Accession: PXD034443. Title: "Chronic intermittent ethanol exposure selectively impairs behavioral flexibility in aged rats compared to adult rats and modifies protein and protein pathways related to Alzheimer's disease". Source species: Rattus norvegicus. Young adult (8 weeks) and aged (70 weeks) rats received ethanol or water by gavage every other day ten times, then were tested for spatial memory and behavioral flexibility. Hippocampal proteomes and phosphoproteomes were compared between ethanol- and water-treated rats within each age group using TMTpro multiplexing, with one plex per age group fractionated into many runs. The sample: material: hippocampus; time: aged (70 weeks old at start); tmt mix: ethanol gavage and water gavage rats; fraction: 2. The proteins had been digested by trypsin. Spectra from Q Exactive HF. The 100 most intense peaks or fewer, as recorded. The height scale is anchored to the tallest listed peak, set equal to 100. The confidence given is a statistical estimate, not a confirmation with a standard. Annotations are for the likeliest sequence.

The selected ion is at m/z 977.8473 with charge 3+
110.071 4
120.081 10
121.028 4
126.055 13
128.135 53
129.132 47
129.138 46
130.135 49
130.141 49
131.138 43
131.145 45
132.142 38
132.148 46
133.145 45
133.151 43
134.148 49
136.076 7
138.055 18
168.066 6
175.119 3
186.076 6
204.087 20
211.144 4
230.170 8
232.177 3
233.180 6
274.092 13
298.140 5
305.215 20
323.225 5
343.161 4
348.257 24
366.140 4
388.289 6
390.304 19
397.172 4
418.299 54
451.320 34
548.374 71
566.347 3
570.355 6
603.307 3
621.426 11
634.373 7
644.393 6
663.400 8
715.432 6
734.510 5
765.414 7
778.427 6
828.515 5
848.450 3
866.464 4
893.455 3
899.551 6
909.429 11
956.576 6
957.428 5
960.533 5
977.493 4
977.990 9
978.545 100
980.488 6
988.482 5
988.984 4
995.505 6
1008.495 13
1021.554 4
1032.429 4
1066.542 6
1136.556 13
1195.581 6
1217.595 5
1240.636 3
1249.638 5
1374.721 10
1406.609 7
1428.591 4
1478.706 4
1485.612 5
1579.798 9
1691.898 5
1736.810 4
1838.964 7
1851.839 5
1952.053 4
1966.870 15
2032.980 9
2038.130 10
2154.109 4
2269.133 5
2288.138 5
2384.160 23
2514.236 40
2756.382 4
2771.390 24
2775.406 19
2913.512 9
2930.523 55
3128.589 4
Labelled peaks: 548.374 y2 | 418.299 b1 | 128.135 reporter ion | 130.141 reporter ion | 134.148 reporter ion | 130.135 reporter ion | 129.132 reporter ion | 132.148 reporter ion | 129.138 reporter ion | 133.145 reporter ion | 131.145 reporter ion | 131.138 reporter ion | 133.151 reporter ion | 2514.236 y21 | 132.142 reporter ion | 451.320 y1 | 2384.160 b20 | 305.215 whole tag | 390.304 a1 | 120.081 immonium F | 1374.721 b11 | 2032.980 y16 | 663.400 y3 | 1838.964 b15 | 956.576 b7 | 778.427 y4 | 980.488 y6 | 715.432 b4 | 899.551 b6 | 644.393 b3 | 988.482 y15++ | 828.515 b5 | 1691.898 b14 | 2269.133 b19 | 2288.138 y19 | 298.140 internal PEA | 1952.053 b16 | 988.984 y15++ isotope | 2154.109 b18 | 1240.636 y8 | 893.455 y5
Shortlist:
  (tmtpro)-IPEALAGPPSDFGLFLSDDDPK(tmtpro) with a sodium ion in place of a proton (+21.982 Da) (unlocalised) (confidence 0.90)
Protein: Talin 1 (Tln1, G3V852)
Observed mass: 2930.520 Da